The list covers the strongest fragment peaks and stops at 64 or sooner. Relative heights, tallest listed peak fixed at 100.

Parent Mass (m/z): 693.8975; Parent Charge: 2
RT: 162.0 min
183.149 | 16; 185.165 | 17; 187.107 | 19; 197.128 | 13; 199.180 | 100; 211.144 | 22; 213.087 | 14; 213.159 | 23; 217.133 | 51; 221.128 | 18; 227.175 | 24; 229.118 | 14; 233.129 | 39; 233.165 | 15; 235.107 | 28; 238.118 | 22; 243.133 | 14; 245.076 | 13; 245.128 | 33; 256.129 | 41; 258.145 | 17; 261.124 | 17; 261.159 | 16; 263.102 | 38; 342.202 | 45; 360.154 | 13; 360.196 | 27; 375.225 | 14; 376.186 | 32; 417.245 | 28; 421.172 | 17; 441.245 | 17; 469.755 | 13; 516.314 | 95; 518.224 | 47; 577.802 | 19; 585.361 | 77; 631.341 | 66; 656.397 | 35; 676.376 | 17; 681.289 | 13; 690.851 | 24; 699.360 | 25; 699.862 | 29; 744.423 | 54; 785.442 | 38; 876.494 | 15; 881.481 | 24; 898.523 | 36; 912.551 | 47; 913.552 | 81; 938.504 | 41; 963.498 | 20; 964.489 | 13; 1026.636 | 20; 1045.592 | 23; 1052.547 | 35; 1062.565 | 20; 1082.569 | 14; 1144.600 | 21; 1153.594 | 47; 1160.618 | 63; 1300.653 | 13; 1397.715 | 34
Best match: LIDFLEAPLVEK (0.99)
PTMs: none
Calculated monoisotopic mass: 1385.7806 Da
Precursor mass error: -0.1 ppm
Share of listed intensity explained: 27%
Backbone bonds with an ion: 7 of 11
Protein: DUF3109 family protein (CT1194, Q8KD60)
Observed mass: 1385.780 Da
Identified fragments: a_2 (199.180), b_2 (227.175), y_2-H2O (258.145), b_3 (342.202), y_3 (375.225), internal IDF (376.186), y_5 (585.361), y_6 (656.397), y_7 (785.442), b_8-H2O (881.481), y_8 (898.523), y_9 (1045.592), y_10 (1160.618)

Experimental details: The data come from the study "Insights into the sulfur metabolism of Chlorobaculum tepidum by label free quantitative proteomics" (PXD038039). The sample analysed here came from Chlorobaculum tepidum TLS. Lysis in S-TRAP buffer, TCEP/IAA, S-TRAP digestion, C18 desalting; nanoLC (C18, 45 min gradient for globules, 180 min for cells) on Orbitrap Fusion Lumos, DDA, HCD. The peptides result from digestion with trypsin. Tandem mass spectra were obtained by HCD.